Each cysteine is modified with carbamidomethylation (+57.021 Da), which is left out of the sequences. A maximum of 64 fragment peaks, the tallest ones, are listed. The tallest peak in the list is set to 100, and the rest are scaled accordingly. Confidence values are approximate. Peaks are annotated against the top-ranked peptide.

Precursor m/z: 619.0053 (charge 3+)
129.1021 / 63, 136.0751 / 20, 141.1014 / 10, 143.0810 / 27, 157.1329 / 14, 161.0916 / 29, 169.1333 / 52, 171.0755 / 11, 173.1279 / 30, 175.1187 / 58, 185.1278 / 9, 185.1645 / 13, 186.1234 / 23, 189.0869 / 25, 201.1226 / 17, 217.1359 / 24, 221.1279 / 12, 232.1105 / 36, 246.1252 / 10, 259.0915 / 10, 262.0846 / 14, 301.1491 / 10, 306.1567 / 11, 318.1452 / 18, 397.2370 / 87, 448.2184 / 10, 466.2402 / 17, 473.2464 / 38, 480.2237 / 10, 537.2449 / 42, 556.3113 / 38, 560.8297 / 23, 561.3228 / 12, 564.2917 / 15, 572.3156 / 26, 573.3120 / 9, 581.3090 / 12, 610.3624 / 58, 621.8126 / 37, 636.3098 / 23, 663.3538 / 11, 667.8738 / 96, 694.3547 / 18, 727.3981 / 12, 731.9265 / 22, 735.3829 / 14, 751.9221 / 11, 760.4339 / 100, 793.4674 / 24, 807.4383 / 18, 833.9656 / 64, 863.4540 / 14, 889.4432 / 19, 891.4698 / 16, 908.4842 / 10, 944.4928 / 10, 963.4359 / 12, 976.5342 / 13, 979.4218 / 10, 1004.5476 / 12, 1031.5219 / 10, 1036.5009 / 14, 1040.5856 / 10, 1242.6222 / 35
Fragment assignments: 136.0751: imm Y, 161.0916: a2, 171.0755: b2-H2O, 175.1187: y1, 186.1234: int(GK), 189.0869: b2, 301.1491: int(GKD), 318.1452: b3-H2O, 397.2370: y6++, 448.2184: int(FGKD), 556.3113: y14+++, 560.8297: y9++, 564.2917: y4-NH3, 581.3090: y4, 610.3624: y10++, 663.3538: y5-NH3, 667.8738: y11++, 731.9265: y12++, 751.9221: y13-NH3++, 760.4339: y13++, 793.4674: y6, 833.9656: y14++, 891.4698: y7-NH3, 908.4842: y7, 1004.5476: y8-NH3
Match: STFGKDVVIDLVSYRR
ID confidence: very high
Mass error: -3.2 ppm
Bond coverage: 10 of 15
Protein: oxoglutarate dehydrogenase (succinyl-transferring) (DPMN_024570, A0A9D4LPE3)
Residues: 352-367
Taxon: Dreissena polymorpha
Order not shown by the fragments: S1-T2, V8-I9, L11-V12, S13-R15

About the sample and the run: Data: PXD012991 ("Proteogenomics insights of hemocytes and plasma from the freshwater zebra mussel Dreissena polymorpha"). Species sampled: Dreissena polymorpha. The peptides result from digestion with trypsin. Instrument | Q Exactive.